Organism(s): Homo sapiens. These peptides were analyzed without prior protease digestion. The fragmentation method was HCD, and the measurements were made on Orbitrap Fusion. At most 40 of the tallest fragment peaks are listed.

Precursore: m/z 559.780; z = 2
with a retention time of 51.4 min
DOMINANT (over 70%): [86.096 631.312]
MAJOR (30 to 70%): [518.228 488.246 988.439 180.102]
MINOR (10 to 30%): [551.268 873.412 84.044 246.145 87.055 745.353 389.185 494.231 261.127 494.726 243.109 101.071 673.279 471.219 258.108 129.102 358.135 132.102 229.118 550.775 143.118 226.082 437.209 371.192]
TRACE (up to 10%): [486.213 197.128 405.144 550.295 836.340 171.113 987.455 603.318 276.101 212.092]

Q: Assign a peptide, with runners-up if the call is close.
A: LM[Oxidation]QEINQNL
ID confidence: 0.99
Could also be: none

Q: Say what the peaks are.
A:
84.04 immonium E-H2O
86.10 immonium L/I
87.06 immonium N
101.07 immonium Q
132.10 y1
197.13 b2-CH4SO
229.12 y2-NH3
243.11 internal NQ
246.15 y2
258.11 internal QE
261.13 b2
276.10 internal M[Oxidation]Q
371.19 internal QEI
389.19 b3
405.14 internal M[Oxidation]QE
471.22 y4-NH3
488.25 y4
518.23 b4
550.78 p-H2O²⁺
551.27 p-NH3²⁺
603.32 a5
631.31 b5
745.35 b6
873.41 b7
987.46 b8
988.44 y8-NH3

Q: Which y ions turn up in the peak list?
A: y1, y2 and y4.